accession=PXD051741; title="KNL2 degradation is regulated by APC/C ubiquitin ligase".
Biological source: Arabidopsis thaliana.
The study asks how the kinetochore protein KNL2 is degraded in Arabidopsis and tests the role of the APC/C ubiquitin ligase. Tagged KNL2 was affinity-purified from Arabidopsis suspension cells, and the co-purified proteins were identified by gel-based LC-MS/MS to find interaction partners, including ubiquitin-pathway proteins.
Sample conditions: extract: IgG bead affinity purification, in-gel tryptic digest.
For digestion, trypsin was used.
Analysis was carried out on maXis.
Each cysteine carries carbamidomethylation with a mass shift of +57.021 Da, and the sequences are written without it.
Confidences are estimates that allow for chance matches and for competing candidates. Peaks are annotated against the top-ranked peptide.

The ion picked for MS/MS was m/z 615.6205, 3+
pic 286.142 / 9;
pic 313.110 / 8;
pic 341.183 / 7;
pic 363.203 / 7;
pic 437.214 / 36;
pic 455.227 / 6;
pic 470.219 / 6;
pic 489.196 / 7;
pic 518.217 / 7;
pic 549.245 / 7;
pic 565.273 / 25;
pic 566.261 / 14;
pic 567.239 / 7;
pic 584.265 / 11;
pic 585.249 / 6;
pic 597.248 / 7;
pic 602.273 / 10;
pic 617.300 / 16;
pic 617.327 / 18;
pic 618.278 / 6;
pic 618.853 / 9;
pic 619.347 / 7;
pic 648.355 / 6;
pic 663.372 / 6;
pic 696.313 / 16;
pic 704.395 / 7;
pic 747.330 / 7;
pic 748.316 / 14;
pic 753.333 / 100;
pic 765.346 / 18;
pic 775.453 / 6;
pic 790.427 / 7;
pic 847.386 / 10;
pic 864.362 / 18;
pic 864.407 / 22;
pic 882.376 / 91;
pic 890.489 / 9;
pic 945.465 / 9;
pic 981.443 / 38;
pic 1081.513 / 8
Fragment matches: 286.142 [internal VEG], 437.214 [y(3)], 489.196 [b(5)], 565.273 [y(4)], 584.265 [b(6)-H2O], 585.249 [b(6)-NH3], 602.273 [b(6)], 696.313 [y(5)], 747.330 [b(7)-H2O], 748.316 [b(7)-NH3], 753.333 [y(6)], 765.346 [b(7)], 847.386 [b(8)-NH3], 864.362 [y(7)-H2O], 864.407 [b(8)], 882.376 [y(7)], 945.465 [b(9)-H2O], 981.443 [y(8)]
Rank 1: SAENSLYVVEGMQFDR (almost certain, 99%)
Chemical formula: C79H121N21O28S | Theoretical neutral mass: 1843.8411 Da | Intensity explained: 71% | Backbone bonds with an ion: 9 of 15 | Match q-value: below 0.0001